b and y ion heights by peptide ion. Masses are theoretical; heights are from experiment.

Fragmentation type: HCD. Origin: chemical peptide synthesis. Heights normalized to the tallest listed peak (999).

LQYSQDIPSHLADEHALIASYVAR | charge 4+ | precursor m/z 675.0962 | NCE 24
819.4117(999) y22(3+)
242.1499(640) b2
925.4814(343) y17(2+)
765.0573(265) y21(3+)
666.3569(187) y6
655.0181(156) y18(3+)
617.3234(140) y17(3+)
779.4410(125) y7
615.3355(109) y11(2+)
892.5251(94) y8
595.3198(78) y5
405.2133(62) b3
602.6199(62) b16(3+)
640.3146(62) b17(3+)
736.0466(62) y20(3+)
693.3604(47) y19(3+)
730.6990(47) b20(3+)
735.3308(47) b6
963.5622(47) y9
1039.5369(47) y19(2+)
508.2878(31) y4
550.8142(31) y10(2+)
678.0093(31) b18(3+)
708.3675(31) y13(2+)
764.9095(31) y14(2+)
862.0978(31) y23(3+)
982.0234(31) y18(2+)
578.9409(16) b15(3+)
734.8570(16) b13(2+)
833.4390(16) y15(2+)
876.9550(16) y16(2+)

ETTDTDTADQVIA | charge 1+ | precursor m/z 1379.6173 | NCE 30
950.3585(999) b9
1078.4171(884) b10
1177.4855(768) b11
548.2198(692) b5
835.3316(692) b8
764.2945(634) b7
663.2468(596) b6

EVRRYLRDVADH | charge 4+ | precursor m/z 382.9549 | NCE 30
458.5810(999) b11(3+)
156.0768(714) y1
363.5368(457) b8(3+)
342.1408(257) y3
271.1037(143) y2
382.2001(143) y9(3+)
413.2143(143) y7(2+)
420.2387(114) b10(3+)
494.7460(114) y8(2+)
271.1639(86) b4(2+)
487.2881(86) b7(2+)
325.1945(57) b7(3+)
356.6723(57) y6(2+)
441.2092(57) y4
352.6956(29) b5(2+)
396.5596(29) b9(3+)

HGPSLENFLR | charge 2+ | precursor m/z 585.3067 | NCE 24
195.0876(999) b2
975.5258(939) y8
1032.5472(719) y9
516.7773(400) y9(2+)
488.2665(140) y8(2+)
549.3143(120) y4
175.1190(110) y1
678.3569(90) y5
995.4945(70) b9
621.2991(60) b6
791.4410(50) y6
492.2565(40) b5
882.4105(40) b8
288.2030(20) y2
379.1725(20) b4
435.2714(10) y3
441.7089(10) b8(2+)
735.3420(10) b7

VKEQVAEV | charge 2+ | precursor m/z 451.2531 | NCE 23
784.4199(999) b7
118.0863(709) y1
655.3774(599) b6
584.3402(350) b5
392.7136(220) b7(2+)
247.1288(180) y2
802.4305(170) y7
318.1660(150) y3
485.2718(140) b4
228.1707(130) b2
328.1923(80) b6(2+)
417.2344(50) y4
292.6738(40) b5(2+)

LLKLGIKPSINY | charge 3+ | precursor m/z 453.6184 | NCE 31
182.0812(999) y1
227.1754(260) b2
468.3544(220) b4
355.2704(120) b3
638.4600(120) b6
296.1241(110) y2
525.3759(100) b5
475.8235(80) b9(2+)
532.3655(40) b10(2+)
589.3870(40) b11(2+)
950.6397(40) b9
766.5549(30) b7
593.2930(20) y5
432.3075(10) b8(2+)
623.3819(10) y11(2+)
1004.5775(10) y9
1063.7238(10) b10

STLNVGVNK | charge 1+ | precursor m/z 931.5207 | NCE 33
417.2456(999) y4
261.1557(549) y2
416.2140(470) b4
516.3140(450) y5
630.3569(270) y6
515.2824(250) b5
360.2242(190) y3
572.3038(160) b6
189.0870(130) b2
743.4410(120) y7
302.1711(100) b3
671.3723(100) b7
147.1128(60) y1
844.4887(30) y8
785.4152(20) b8

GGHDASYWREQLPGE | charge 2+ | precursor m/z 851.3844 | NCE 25
302.1347(999) y3
700.8207(529) b12(2+)
1400.6342(470) b12
644.2787(340) b11(2+)
367.1360(130) b4
415.2187(120) y4
438.1732(120) b5
794.3630(120) y13(2+)
252.1091(100) b3
749.3471(100) b13(2+)
1264.5957(100) y10
1014.5003(90) y8
1287.5502(90) b11
1335.6328(80) y11
777.8578(70) b14(2+)
828.4210(70) y7
1450.6598(70) y12
525.2052(60) b6
1177.5636(60) y9
688.2686(50) b7
874.3478(30) b8
1159.4916(30) b10
205.0819(20) y2
1030.4490(20) b9
148.0604(10) y1
580.2494(10) b10(2+)
822.8737(10) y14(2+)

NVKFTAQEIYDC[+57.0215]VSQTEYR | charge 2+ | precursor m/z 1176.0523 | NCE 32
1320.5525(999) y10
1042.4623(879) y8
1433.6366(659) y11
489.2820(529) b4
1157.4891(480) y9
1562.6792(480) y12
1761.7748(450) y14
1862.8225(440) y15
338.1823(400) y2
783.3632(370) y6
1690.7377(350) y13
214.1186(290) b2
1069.4966(210) y17(2+)
175.1190(200) y1
590.3297(200) b5
568.2725(180) y4
342.2136(140) b3
696.3311(140) y5
661.3668(120) b6
882.4316(120) y7
467.2249(110) y3
1031.5520(110) b9
918.4680(90) b8

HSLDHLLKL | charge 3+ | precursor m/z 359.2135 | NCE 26
453.2092(999) b4
295.6377(919) b5(2+)
590.2681(769) b5
352.1797(729) b6(2+)
260.1969(569) y2
132.1019(410) y1
472.7693(350) b8(2+)
225.0982(270) b2
373.2809(270) y3
703.3522(260) b6
408.7218(230) b7(2+)
486.3650(200) y4
338.1823(170) b3
469.7871(170) y8(2+)
816.4363(170) b7
312.2156(140) y5(2+)
738.4509(120) y6
369.7291(50) y6(2+)
426.2711(50) y7(2+)
623.4239(30) y5
187.1441(20) y3(2+)

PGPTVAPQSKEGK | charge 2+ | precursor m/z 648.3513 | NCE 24
571.3142(999) y11(2+)
773.4152(799) y7
844.4523(769) y8
599.8250(490) y12(2+)
523.2875(430) b6
452.2504(320) b5
204.1343(230) y2
1092.5684(170) b11
943.5208(160) y9
353.1819(110) b4
155.0815(90) b2
333.1768(70) y3
1044.5684(60) y10
548.3038(40) y5
575.2986(40) b12(2+)
963.5258(40) b10
1141.6212(40) y11
1198.6426(40) y12
546.7878(30) b11(2+)
676.3624(30) y6
835.4308(20) b9